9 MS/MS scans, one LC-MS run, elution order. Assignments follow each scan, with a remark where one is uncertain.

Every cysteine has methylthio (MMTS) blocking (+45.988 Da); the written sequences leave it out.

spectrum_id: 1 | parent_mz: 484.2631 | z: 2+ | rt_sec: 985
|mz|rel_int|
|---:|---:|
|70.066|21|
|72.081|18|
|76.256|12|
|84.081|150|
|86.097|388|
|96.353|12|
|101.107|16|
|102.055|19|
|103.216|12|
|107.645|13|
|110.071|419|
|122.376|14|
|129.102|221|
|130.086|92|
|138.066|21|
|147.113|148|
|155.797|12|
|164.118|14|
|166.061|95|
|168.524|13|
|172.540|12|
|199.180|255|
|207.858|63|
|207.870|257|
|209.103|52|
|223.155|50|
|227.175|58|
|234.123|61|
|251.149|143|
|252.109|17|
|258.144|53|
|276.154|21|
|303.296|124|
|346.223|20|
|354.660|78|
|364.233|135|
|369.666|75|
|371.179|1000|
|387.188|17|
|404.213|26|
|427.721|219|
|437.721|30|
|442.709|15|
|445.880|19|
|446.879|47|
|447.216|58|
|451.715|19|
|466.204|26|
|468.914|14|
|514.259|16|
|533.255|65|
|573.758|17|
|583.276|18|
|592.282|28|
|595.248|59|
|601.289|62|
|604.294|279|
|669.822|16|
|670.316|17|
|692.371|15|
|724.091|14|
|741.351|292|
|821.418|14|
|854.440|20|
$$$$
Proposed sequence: ILHAEQEK (prob. 0.99)
Modifications: none
Explained intensity: 75%
Backbone bonds with an ion: 7 of 7
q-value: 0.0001
Source protein: FK506-binding protein 15 (Fkbp15, Q6P9Q6)
Peak assignments: y6^2 (371.179), H immonium (110.071), L/I immonium (86.097), y6 (741.351), y5 (604.294), a2 (199.180), y1-H2O (129.102), y7^2 (427.721), K-NH3 immonium (84.081), y1 (147.113), int LH (251.149), b3 (364.233), y1-NH3 (130.086), y4 (533.255), b2 (227.175), y2-H2O (258.144), int HA (209.103), int LH-CO (223.155), int HAEQ (466.204), y3 (404.213), y2 (276.154), b3-H2O (346.223), y7 (854.440), E immonium (102.055), y3-NH3 (387.188), K immonium (101.107), b6 (692.371), b7 (821.418)

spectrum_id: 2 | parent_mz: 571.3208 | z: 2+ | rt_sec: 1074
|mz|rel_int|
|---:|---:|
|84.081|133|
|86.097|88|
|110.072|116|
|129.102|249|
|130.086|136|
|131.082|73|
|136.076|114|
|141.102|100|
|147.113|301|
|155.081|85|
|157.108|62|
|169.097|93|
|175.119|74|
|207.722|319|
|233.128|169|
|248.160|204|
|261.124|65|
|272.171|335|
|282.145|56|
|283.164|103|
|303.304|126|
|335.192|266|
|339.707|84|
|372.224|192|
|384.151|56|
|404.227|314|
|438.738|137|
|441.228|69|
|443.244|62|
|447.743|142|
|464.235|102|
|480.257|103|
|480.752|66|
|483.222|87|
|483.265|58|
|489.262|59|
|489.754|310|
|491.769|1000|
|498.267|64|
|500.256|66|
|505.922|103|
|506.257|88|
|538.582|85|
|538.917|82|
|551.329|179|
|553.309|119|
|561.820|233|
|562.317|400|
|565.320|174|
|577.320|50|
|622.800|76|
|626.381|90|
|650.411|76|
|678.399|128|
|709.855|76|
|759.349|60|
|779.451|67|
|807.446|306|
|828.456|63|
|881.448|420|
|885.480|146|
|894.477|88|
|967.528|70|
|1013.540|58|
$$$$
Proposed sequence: RIGTHLESTK (prob. 0.99)
Modifications: none
Explained intensity: 44%
Backbone bonds with an ion: 5 of 9
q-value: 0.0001
Source protein: Deoxynucleotidyltransferase terminal-interacting protein 2 (Dnttip2, Q8R2M2)
Peak assignments: parent-H2O^2 (562.317), b7^2 (404.227), b9-NH3^2 (489.754), b7 (807.446), y1 (147.113), y3 (335.192), y1-H2O (129.102), y2 (248.160), b5 (565.320), b8^2 (447.743), b8-H2O^2 (438.738), y1-NH3 (130.086), K-NH3 immonium (84.081), b6 (678.399), H immonium (110.072), b5^2 (283.164), y4 (464.235), L/I immonium (86.097), b8 (894.477), b6^2 (339.707), a6 (650.411), y9-H2O (967.528), a7 (779.451), b9^2 (498.267), b9-H2O^2 (489.262), y5 (577.320)

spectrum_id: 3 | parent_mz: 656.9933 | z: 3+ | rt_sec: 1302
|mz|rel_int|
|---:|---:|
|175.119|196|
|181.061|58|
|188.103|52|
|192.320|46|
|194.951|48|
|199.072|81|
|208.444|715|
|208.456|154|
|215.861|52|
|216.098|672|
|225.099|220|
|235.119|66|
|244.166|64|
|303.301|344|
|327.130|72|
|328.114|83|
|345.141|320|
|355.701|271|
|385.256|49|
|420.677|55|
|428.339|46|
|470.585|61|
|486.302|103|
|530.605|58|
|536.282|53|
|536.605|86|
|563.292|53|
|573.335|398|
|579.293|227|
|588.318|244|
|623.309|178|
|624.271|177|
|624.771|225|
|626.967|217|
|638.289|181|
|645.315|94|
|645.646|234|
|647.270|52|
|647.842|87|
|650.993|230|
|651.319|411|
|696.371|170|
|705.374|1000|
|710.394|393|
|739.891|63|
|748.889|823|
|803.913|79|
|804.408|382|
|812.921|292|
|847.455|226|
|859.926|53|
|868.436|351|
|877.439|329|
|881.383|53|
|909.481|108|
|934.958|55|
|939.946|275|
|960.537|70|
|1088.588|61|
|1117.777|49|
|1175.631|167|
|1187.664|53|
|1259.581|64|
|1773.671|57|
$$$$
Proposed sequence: TNEQSPHSQIHHSTPIR (prob. 0.99)
Modifications: none
Explained intensity: 68%
Backbone bonds with an ion: 14 of 16
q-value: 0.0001
Source protein: DNA-binding protein SATB2 (Satb2, Q8VI24)
Peak assignments: y12^2 (705.374), y13^2 (748.889), b2 (216.098), parent-NH3^3 (651.319), y5 (573.335), y6 (710.394), y14-NH3^2 (804.408), y15-H2O^2 (868.436), y15^2 (877.439), b3 (345.141), y14^2 (812.921), y6^2 (355.701), y10^2 (588.318), parent-H2O^3 (650.993), y7 (847.455), int HS (225.099), y1 (175.119), y16^3 (623.309), y12-H2O^2 (696.371), y10 (1175.631), y4 (486.302), y11-H2O^2 (647.842), b3-NH3 (328.114), b2-NH3 (199.072), y14-H2O^2 (803.913), b3-H2O (327.130), y8 (960.537), int PH (235.119), b11 (1259.581), y13-H2O^2 (739.891), y9 (1088.588), b8 (881.383), int PHSQI (563.292), a2 (188.103), y3 (385.256)

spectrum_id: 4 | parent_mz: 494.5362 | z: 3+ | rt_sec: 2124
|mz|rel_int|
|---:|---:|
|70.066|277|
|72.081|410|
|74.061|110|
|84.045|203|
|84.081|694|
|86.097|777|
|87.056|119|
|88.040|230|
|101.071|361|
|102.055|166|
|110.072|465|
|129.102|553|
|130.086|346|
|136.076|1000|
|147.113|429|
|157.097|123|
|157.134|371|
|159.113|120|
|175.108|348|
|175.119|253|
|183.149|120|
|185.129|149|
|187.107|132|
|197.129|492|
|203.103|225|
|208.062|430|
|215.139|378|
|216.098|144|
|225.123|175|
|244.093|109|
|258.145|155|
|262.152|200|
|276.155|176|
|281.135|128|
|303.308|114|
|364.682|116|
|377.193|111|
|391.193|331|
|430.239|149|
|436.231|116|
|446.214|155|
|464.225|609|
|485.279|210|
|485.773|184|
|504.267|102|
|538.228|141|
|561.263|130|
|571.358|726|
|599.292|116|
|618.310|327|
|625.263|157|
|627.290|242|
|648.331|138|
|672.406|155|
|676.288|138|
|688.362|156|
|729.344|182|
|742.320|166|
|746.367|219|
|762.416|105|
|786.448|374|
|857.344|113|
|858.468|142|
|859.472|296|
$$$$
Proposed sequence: RGYSYDDSM[Oxidation]ESR (prob. 0.99)
Modifications: oxidation on M9
Explained intensity: 28%
Backbone bonds with an ion: 9 of 11
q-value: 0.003
Peak assignments: Y immonium (136.076), b4 (464.225), y3 (391.193), y1 (175.119), b5 (627.290), D immonium (88.040), E-H2O immonium (84.045), y2 (262.152), E immonium (102.055), b6 (742.320), y5 (625.263), b4-H2O (446.214), y4 (538.228), y6-CH4SO (676.288), y5-CH4SO (561.263), a4 (436.231), a5 (599.292), b7 (857.344), b3 (377.193)

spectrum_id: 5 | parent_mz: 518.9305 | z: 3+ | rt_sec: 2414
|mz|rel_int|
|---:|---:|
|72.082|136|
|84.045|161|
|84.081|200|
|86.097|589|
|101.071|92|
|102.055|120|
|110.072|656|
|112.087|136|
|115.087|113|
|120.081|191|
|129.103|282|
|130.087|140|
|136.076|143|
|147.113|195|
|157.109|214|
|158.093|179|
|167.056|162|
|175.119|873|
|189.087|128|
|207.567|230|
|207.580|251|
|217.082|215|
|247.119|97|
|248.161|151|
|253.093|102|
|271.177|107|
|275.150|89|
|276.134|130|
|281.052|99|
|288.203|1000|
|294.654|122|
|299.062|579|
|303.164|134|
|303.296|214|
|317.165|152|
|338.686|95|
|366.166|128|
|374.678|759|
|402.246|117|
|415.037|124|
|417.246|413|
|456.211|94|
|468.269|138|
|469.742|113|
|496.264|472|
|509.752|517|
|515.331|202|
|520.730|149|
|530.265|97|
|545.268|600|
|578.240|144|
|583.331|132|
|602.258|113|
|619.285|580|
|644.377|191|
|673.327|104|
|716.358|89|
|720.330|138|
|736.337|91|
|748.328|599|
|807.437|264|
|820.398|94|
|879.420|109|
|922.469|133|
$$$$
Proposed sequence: RNPQHDYELVQR (prob. 0.99)
Modifications: none
Explained intensity: 41%
Backbone bonds with an ion: 7 of 11
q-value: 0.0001
Source protein: Mitogen-activated protein kinase kinase kinase kinase 5 (Map4k5, Q8BPM2)
Peak assignments: y1 (175.119), b6^2 (374.678), H immonium (110.072), L/I immonium (86.097), b4 (496.264), y6 (807.437), y1-H2O (157.109), y4 (515.331), y5 (644.377), y1-NH3 (158.093), E-H2O immonium (84.045), b5^2 (317.165), b8^2 (520.730), Y immonium (136.076), a4 (468.269), R-NH3 immonium (112.087), V immonium (72.082), y7 (922.469), b6-NH3^2 (366.166), E immonium (102.055), y3 (402.246), y8^2 (530.265), b7^2 (456.211), Q immonium (101.071)
Apparently also in the isolation window: RYSPDELR (2+), giving y2 (288.203), y3 (417.246), b5 (619.285), y6 (716.358), b6 (748.328), y7 (879.420)

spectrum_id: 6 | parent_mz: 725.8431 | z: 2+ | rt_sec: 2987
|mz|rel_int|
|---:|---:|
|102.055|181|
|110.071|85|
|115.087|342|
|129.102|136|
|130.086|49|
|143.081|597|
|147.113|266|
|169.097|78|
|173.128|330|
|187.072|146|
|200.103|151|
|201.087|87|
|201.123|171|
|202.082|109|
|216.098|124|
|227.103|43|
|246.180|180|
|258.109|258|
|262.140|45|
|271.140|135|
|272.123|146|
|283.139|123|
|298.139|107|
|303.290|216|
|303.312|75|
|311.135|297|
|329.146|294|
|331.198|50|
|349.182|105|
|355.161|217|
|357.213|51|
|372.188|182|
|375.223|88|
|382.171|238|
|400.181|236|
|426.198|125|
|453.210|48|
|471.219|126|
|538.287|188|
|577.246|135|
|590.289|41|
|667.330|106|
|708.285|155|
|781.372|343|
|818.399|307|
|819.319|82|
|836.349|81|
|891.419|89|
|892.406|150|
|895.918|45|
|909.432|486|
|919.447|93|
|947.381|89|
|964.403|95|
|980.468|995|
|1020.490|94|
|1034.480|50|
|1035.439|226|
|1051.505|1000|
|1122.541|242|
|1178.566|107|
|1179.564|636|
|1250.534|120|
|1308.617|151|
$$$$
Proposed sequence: AAEGAAAQNEYEVK (prob. 0.99)
Modifications: none
Explained intensity: 71%
Backbone bonds with an ion: 12 of 13
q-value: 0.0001
Source protein: ATP-dependent RNA helicase DDX24 (Ddx24, Q9ESV0)
Peak assignments: y9 (1051.505), y8 (980.468), y11 (1179.564), b2 (143.081), y7 (909.432), y6 (781.372), a2 (115.087), b4-H2O (311.135), b4 (329.146), y1 (147.113), int AEG (258.109), y10 (1122.541), b5-H2O (382.171), b5 (400.181), y4 (538.287), a5 (372.188), E immonium (102.055), y2 (246.180), y12 (1308.617), int AQ (200.103), y7-NH3 (892.406), int EG (187.072), b3 (272.123), y1-H2O (129.102), int AAQ (271.140), b6 (471.219), y5 (667.330), y7-H2O (891.419), y3 (375.223), int AE (201.087), y3-H2O (357.213), y9-NH3 (1034.480), y1-NH3 (130.086), b6-H2O (453.210), y11^2 (590.289)

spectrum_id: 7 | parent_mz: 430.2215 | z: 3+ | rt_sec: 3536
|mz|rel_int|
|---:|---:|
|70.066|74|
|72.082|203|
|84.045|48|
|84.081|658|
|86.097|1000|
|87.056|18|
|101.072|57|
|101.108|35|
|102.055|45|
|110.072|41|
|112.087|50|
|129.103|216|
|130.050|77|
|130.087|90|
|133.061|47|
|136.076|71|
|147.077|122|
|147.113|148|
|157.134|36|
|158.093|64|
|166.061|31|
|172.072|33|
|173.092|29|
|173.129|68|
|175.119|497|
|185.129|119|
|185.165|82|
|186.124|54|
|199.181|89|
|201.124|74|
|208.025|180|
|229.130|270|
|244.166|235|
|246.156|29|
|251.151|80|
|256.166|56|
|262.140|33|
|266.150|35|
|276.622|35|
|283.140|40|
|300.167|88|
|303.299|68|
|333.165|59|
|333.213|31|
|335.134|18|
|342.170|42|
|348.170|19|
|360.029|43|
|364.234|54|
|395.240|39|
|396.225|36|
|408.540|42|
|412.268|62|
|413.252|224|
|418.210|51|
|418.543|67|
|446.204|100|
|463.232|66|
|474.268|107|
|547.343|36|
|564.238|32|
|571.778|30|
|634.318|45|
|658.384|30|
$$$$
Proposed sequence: RGTCAFSILFK (prob. 0.30)
Peak assignments: L/I immonium (86.097), K-NH3 immonium (84.081), y7^2 (413.252), y1-H2O (129.103), y1 (147.113), y1-NH3 (130.087), b3^2 (158.093), R-NH3 immonium (112.087), K immonium (101.108), b10^2 (571.778)

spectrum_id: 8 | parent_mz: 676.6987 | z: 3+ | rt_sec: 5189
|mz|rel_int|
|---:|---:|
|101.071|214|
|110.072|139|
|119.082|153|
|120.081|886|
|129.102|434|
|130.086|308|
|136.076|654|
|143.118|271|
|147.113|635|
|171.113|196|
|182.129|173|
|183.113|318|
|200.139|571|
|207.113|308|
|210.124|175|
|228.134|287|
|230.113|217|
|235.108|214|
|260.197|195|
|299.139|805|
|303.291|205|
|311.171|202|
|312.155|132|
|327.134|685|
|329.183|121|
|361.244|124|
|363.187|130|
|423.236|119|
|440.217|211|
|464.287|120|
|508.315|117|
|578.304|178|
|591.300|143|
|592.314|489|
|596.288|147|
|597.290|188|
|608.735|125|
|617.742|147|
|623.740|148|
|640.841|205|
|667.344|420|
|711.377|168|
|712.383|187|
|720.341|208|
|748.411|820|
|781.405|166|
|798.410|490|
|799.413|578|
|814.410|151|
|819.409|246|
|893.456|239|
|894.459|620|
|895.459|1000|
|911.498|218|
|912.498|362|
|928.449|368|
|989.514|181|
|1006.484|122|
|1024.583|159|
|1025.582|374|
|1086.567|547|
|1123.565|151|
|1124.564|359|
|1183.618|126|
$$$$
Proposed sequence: AVVAQHAAPPPGIVEIDSEK (prob. 0.99)
Modifications: none
Explained intensity: 29%
Backbone bonds with an ion: 10 of 19
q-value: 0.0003
Source protein: AT-rich interactive domain-containing protein 2 (Arid2, E9Q7E2)
Peak assignments: b8 (748.411), y1 (147.113), y10 (1086.567), y11^2 (592.314), y1-H2O (129.102), y1-NH3 (130.086), a2 (143.118), y7 (819.409), Q immonium (101.071), y6 (720.341), y12^2 (640.841), b2 (171.113), y9 (989.514), y5 (591.300), H immonium (110.072), y3 (363.187), y11 (1183.618), int PPGIV (464.287), b9^2 (423.236)

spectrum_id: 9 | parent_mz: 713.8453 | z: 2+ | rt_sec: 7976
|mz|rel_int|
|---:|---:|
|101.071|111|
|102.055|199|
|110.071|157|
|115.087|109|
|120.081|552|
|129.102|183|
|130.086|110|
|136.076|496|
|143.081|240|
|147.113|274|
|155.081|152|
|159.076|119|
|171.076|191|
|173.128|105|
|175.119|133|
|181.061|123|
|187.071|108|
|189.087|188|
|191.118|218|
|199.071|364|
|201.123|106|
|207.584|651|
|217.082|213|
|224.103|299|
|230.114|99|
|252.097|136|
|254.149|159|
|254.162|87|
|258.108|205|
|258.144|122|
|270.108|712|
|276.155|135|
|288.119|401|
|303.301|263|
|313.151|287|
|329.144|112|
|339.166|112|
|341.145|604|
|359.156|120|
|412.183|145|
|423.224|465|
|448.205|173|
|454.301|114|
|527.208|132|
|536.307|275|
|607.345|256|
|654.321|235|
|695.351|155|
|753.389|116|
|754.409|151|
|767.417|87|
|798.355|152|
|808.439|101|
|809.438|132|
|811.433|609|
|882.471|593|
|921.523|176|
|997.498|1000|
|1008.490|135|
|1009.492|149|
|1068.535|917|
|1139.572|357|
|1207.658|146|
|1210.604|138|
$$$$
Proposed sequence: ESAAADAGFALFEK (prob. 0.99)
Modifications: none
Explained intensity: 64%
Backbone bonds with an ion: 12 of 13
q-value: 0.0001
Source protein: RNA-binding protein 5 (Rbm5, Q91YE7)
Peak assignments: y9 (997.498), y10 (1068.535), b3-H2O (270.108), y7 (811.433), b4-H2O (341.145), y8 (882.471), F immonium (120.081), y3 (423.224), b3 (288.119), b2-H2O (199.071), y11 (1139.572), y4 (536.307), y1 (147.113), y5 (607.345), int AA (143.081), b2 (217.082), int AAD (258.108), a1 (102.055), a2 (189.087), y1-H2O (129.102), y6 (754.409), b5-H2O (412.183), y12 (1210.604), y2 (276.155), b6-H2O (527.208), y2-H2O (258.144), b4 (359.156), int SA (159.076), int AAAD (329.144), y1-NH3 (130.086), int AA-CO (115.087), int AD (187.071), int SAA (230.114)

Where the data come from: Biological source: Mus musculus. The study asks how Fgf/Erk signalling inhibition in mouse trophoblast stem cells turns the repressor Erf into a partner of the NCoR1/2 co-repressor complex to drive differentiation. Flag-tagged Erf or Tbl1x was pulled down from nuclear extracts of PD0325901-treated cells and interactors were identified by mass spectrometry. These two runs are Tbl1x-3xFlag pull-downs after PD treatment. The enzyme used for digestion was trypsin. How were the ions fragmented? By HCD.